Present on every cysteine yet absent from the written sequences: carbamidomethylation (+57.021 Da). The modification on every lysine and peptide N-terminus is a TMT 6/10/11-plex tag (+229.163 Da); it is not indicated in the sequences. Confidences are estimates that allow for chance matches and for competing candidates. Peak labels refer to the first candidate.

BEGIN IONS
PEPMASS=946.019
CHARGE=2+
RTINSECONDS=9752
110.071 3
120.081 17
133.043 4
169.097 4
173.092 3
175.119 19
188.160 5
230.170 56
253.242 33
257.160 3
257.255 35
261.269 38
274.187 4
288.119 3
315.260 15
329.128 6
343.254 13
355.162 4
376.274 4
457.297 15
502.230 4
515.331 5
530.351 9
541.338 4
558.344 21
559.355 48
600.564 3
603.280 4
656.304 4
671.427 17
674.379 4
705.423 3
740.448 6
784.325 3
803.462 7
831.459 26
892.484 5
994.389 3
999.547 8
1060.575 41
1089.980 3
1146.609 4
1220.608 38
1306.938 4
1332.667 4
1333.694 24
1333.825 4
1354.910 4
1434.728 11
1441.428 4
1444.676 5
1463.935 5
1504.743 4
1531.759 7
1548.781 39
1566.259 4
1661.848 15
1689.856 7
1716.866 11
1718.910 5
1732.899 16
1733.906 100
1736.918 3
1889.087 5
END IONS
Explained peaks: 120.081 -> imm. F, 133.043 -> imm. C(cam), 169.097 -> int PA, 173.092 -> int TA, 175.119 -> y1+, 230.170 -> intact tag, 257.160 -> y2-NH3+, 274.187 -> y2+, 288.119 -> int ADT, 315.260 -> a1+, 329.128 -> int CPA, 343.254 -> b1+, 457.297 -> b2+, 502.230 -> int PAFAD, 530.351 -> a3+, 558.344 -> b3+, 559.355 -> y5+, 603.280 -> int PAFADT, 671.427 -> b4+, 674.379 -> y6+, 803.462 -> a5+, 831.459 -> b5+, 892.484 -> y8+, 999.547 -> b7+, 1060.575 -> y10+, 1146.609 -> b8+, 1220.608 -> y11+, 1333.694 -> y12+, 1434.728 -> y13+, 1531.759 -> y14-NH3+, 1548.781 -> y14+
Peptide call: INTICPAFADTALVR, 0.99
Calculated monoisotopic mass: 1890.0236 Da; Matched intensity: 58%; Cleavages seen: 11 of 14; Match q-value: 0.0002; Neutral mass: 1890.023 Da; Order taken from the database: P6-A7, T11-L13

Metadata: The origin of the sample is Mytilus galloprovincialis. Conditions of this sample: run type: fraction series; material: gills; mixed conditions: control, solvent control (acetone) and TDCPP 10 µg/L at 7 and 28 days; extract: high pH reversed-phase peptide fraction; fraction: fraction 7. Digested with trypsin. Instrument | LTQ Orbitrap Elite.